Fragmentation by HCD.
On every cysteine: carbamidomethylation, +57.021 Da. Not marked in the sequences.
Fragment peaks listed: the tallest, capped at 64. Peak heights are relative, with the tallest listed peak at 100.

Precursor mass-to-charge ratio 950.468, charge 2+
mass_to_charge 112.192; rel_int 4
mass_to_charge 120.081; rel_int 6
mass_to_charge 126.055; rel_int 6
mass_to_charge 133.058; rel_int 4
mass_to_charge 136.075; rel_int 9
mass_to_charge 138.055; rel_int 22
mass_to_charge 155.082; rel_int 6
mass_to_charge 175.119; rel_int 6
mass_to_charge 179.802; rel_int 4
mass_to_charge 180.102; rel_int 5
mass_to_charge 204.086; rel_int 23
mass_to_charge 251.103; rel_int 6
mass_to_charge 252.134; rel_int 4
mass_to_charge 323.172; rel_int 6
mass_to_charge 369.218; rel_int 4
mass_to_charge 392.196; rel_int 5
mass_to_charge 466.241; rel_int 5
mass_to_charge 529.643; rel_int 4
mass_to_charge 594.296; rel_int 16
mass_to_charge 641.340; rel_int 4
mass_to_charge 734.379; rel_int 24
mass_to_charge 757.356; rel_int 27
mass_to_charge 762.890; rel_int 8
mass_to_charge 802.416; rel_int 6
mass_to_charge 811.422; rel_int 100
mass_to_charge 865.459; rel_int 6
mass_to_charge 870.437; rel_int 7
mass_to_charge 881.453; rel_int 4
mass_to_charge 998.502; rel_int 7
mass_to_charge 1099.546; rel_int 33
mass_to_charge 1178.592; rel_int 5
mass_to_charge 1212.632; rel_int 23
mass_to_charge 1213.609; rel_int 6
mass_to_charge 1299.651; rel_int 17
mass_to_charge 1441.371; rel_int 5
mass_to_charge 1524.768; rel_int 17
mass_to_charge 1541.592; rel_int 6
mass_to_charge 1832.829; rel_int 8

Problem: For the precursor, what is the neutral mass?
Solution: It is 1898.921 Da, since (m/z − 1.00728) × 2 gives that value.

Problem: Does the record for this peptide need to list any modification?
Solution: No.

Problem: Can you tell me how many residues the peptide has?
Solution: Peptide length = 17 residues.

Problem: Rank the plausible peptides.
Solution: DYPGPASLTQIYGTFNR
Confidence: 99%

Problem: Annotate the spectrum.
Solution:
811.422  y15++
1099.546  y9
757.356  y6
734.379  y13++
1212.632  y10
1524.768  y14
1299.651  y11
594.296  y5
136.075  imm(Y)
762.890  y14++
998.502  y8
870.437  y7
120.081  imm(F)
155.082  internal PG
802.416  y15-H2O++
251.103  a2
175.119  y1
323.172  internal PGPA
641.340  y11-H2O++
252.134  internal PGP